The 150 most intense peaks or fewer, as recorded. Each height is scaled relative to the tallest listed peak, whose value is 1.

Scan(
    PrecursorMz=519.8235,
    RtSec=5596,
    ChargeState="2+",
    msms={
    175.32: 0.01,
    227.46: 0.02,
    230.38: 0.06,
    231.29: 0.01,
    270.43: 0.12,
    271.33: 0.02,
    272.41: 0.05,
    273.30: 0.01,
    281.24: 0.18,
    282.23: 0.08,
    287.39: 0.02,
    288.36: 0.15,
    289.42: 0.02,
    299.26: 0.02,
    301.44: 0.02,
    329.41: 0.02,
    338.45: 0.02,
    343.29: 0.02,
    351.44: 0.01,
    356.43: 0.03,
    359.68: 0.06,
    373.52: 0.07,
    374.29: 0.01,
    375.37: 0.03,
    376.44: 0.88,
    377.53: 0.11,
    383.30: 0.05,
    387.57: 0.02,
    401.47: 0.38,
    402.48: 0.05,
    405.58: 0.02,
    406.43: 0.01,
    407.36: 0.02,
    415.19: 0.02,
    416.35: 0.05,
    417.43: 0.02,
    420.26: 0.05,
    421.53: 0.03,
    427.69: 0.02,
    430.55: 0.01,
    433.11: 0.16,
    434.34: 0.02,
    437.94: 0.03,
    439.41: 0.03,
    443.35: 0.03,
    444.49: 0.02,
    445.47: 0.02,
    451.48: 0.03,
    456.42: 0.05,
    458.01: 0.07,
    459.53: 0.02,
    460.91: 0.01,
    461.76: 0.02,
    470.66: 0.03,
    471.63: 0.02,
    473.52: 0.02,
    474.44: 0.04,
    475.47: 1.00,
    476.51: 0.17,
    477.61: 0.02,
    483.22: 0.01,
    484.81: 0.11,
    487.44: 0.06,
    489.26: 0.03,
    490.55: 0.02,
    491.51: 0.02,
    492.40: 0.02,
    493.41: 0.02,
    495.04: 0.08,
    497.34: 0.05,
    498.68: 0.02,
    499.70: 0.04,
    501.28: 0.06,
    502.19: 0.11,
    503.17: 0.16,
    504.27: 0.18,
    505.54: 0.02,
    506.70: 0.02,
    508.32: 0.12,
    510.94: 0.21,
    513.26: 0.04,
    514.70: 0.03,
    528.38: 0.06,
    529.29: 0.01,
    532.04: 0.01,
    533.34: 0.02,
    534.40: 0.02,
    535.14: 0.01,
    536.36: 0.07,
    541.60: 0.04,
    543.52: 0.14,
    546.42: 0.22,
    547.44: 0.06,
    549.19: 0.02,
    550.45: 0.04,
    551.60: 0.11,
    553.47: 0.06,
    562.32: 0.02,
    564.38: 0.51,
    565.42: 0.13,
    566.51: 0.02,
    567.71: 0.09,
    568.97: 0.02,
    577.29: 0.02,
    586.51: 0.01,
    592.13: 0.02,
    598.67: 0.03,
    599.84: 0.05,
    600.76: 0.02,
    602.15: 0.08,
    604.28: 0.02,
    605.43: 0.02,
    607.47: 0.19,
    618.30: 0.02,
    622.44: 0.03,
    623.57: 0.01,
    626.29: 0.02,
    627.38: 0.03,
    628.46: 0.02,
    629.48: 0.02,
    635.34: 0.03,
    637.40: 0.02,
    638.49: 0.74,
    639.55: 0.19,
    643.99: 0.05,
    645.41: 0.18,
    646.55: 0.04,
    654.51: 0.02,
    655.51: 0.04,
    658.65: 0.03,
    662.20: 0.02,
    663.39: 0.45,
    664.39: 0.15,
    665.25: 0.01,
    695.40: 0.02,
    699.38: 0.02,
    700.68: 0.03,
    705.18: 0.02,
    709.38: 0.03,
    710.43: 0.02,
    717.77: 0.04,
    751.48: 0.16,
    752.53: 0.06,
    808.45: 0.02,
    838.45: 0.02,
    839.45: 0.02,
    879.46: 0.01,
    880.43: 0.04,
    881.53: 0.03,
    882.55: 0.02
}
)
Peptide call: SSILYVK[TMT6plex]
Est. probability: 0.99
Modified residues: a TMT 6/10/11-plex tag on K7
Chemical formula: C46[13C]4H84N9[15N]O13
Theoretical neutral mass: 1037.6324 Da
Error: +0.1 ppm
Matched intensity: 57%
Bonds covered: 5 of 6
Protein: Uncharacterized protein (Itgav, Q3U4C8)
Taxon: Mus musculus
Measured neutral mass: 1037.632 Da
Assignments: y1 (376.44) | y2 (475.47) | y3 (638.49) | y4 (751.48) | y5^2 (433.11) | b3 (288.36) | b4 (401.47) | b5 (564.38) | b6 (663.39) | b3-H2O (270.43) | b4-H2O (383.30) | b5-H2O (546.42) | b6-H2O (645.41) | precursor-H2O^2 (510.94) | y1+i (377.53) | b4+i (402.48) | y2+i (476.51) | b5-H2O+i (547.44) | b5+i (565.42) | y3+i (639.55) | b6-H2O+i (646.55) | b6+i (664.39) | y4+i (752.53)

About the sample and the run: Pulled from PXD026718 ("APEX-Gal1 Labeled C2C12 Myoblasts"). The sample was prepared from Mus musculus. Recorded for this sample: strain: C2C12; material: myoblast cells; treatment: APEX-galectin-1 proximity labeling; extract: streptavidin enrichment of biotinylated proteins. Digest: trypsin. How were the spectra acquired? On Orbitrap Fusion, using CID. Low-resolution MS/MS; allow 0.5 m/z on fragment masses.